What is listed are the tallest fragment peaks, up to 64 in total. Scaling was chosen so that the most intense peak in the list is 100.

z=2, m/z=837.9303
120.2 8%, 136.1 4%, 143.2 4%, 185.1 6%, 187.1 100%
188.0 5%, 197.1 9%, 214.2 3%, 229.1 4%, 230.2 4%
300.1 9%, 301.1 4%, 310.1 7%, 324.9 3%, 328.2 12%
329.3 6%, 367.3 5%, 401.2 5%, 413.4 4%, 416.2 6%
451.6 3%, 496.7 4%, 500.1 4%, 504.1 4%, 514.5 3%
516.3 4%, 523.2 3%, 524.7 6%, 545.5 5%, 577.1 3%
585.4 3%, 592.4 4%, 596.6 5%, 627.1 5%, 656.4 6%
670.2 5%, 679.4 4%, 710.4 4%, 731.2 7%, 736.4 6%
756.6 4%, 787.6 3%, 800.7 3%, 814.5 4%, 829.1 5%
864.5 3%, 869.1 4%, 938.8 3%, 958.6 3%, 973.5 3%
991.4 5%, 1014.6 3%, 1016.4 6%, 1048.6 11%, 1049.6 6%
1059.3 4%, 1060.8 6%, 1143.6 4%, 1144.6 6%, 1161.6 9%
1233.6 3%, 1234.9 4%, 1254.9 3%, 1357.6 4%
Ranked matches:
#1 LAFGC(cam)ADGQAGLLTLPA [0.90]
Modified residues: carbamidomethylation on C5 | Elemental formula: C74H119N19O23S | Theoretical neutral mass: 1673.8447 Da | Error: +0.8 ppm | Explained intensity: 44% | Backbone bonds with an ion: 7 of 16 | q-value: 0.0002
Ions assigned:
120.2,immonium F
185.1,b2
187.1,y2
300.1,y3
401.2,y4
592.4,a6
973.5,b10-H2O
991.4,b10
1048.6,b11
1049.6,b11 13C
1143.6,b12-H2O
1144.6,b12-NH3
1161.6,b12
1357.6,b14-H2O

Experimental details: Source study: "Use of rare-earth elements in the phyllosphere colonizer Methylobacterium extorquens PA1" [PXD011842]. The sample was taken from Methylorubrum extorquens PA1. The sample: strain: PA1; material: bacterial cells. Digestion protease: trypsin. Data were collected with HCD fragmentation on Orbitrap Fusion. Fragments were measured at unit resolution, so match them within 0.5 m/z.